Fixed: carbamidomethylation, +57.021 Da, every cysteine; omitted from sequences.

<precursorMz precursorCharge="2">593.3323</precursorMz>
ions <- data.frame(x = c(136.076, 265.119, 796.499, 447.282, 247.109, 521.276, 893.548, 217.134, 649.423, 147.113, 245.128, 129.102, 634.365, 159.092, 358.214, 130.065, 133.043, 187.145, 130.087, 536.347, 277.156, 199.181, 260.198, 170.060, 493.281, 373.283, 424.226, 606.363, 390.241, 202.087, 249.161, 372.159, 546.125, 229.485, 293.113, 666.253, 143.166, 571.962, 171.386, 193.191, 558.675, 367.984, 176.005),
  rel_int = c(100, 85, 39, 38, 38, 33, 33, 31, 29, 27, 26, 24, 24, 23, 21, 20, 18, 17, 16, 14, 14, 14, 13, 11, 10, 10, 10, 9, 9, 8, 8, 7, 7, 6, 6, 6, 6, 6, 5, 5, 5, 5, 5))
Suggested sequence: EYPFLYILK (99%)
Modified residues: none
Calculated mass: 1184.6481 Da
Precursor mass error: +1.6 ppm
Intensity explained: 73%
Backbone bonds with an ion: 7 of 8
Neutral mass: 1184.650 Da
Explained peaks: 129.102 -> y1-H2O, 130.087 -> y1-NH3, 136.076 -> imm Y, 147.113 -> y1, 217.134 -> internal PF-CO, 245.128 -> internal PF, 249.161 -> internal LY-CO, 260.198 -> y2, 265.119 -> a2, 277.156 -> internal LY, 293.113 -> b2, 358.214 -> internal PFL, 372.159 -> b3-H2O, 373.283 -> y3, 390.241 -> y6-NH3^2+, 424.226 -> internal FLY, 447.282 -> y7^2+, 521.276 -> internal YPFL, 536.347 -> y4, 634.365 -> internal PFLYI, 649.423 -> y5, 796.499 -> y6, 893.548 -> y7

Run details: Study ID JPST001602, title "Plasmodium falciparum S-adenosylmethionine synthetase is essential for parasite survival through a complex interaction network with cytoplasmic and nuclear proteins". Sample details: organism: Plasmodium falciparum; strain: NF54; extract: streptavidin pull-down of biotinylated proteins; method: nanoLC-MS/MS Orbitrap Exploris 480 DDA positive mode. For digestion, trypsin was used. Fragmentation: HCD.